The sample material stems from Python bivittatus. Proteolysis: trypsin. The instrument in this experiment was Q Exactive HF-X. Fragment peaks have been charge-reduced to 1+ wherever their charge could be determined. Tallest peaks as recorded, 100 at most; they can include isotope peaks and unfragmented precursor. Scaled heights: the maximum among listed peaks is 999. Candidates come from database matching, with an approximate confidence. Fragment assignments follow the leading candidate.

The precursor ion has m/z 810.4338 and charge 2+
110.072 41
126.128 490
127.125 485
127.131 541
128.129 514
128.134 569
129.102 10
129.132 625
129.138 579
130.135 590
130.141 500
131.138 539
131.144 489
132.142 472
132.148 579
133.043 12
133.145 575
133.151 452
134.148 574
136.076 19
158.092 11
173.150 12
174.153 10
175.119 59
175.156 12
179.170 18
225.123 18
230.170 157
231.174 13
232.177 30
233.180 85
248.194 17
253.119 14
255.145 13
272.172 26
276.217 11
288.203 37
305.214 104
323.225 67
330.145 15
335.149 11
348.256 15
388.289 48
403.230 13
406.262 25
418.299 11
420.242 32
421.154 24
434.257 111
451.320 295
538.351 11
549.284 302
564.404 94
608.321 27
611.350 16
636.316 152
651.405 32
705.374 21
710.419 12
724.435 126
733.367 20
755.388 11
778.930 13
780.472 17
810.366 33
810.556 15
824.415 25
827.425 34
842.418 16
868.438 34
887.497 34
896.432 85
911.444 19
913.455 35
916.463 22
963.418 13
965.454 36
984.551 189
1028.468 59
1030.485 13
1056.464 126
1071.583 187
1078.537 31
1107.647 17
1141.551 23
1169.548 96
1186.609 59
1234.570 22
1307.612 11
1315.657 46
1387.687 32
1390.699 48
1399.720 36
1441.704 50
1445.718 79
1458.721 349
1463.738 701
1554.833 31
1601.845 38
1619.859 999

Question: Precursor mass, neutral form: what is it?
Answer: Neutral mass: 1618.853 Da; formula: (m/z − 1.00728) × 2.

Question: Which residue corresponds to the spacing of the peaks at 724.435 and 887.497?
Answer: It works out to 163.062, which fits tyrosine (Y) (residue mass 163.063).

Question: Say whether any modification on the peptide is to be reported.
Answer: Yes, the peptide has a TMTpro tag on the N-terminus, carbamidomethylation on C6 and a TMTpro tag on K8.

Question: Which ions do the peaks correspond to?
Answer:
y1 +K[+304.2071]: 451.320
y2 +I: 564.404
y3 +C[+57.0215]: 724.435
y4 +Y: 887.497
y5 +P: 984.551
y6 +S: 1071.583
y7 +D: 1186.609
b1 +[+304.2071]-E: 434.257
b2 +D: 549.284
b3 +S: 636.316
b4 +P: 733.367
b5 +Y: 896.432
b6 +C[+57.0215]: 1056.464
b7 +I: 1169.548
a1: 406.262
a3: 608.321
a4: 705.374
a5: 868.438
a6: 1028.468
a7: 1141.551
prec: 1619.859
int PYC[+57.0215]: 421.154
immonium C(cam): 133.043
immonium Y: 136.076
whole tag: 305.214
tag reporter: 126.128
tag reporter: 127.125
tag reporter: 127.131
tag reporter: 128.129
tag reporter: 128.134
tag reporter: 129.132
tag reporter: 129.138
tag reporter: 130.135
tag reporter: 130.141
tag reporter: 131.138
tag reporter: 131.144
tag reporter: 132.142
tag reporter: 132.148
tag reporter: 133.145
tag reporter: 133.151
tag reporter: 134.148

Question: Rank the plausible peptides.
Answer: [+304.2071]-EDSPYC[+57.0215]IK[+304.2071]
Probability: 99%
Other possibilities: nothing close

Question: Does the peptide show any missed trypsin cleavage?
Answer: Count: 0.